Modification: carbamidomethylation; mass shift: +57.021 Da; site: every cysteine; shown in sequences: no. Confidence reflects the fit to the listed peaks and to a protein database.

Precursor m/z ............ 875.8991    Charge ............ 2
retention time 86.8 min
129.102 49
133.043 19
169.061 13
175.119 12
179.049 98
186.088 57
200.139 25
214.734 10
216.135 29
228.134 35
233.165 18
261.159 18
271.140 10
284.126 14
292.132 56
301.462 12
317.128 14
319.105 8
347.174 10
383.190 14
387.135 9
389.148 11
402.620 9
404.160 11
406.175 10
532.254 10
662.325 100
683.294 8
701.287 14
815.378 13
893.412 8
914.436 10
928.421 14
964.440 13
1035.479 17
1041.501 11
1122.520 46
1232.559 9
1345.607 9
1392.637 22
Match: GQMSKPGEVCSALNLC
P(correct): 99%
Other possibilities: none
PTMs: only the fixed ones | Formula: C70H119N21O25S3 | Theoretical neutral mass: 1749.7848 Da | Error: -0.7 ppm | Intensity explained: 45% | Backbone bonds with an ion: 10 of 15 | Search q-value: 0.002
Fragment ions: imm(C(cam)) at 133.043, b2-NH3 at 169.061, y1 at 179.049, b2 at 186.088, internal PGE at 284.126, y2 at 292.132, b3 at 317.128, internal CSA at 319.105, internal MSK at 347.174, internal PGEV at 383.190, b4-NH3 at 387.135, y3-NH3 at 389.148, b4 at 404.160, y3 at 406.175, b5 at 532.254, b8 at 815.378, b9 at 914.436, b12 at 1232.559, b13 at 1345.607

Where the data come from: The sample originates from Sus scrofa domesticus. The proteins underwent trypsin digestion. Tandem mass spectra were obtained on Q Exactive HF by means of HCD fragmentation.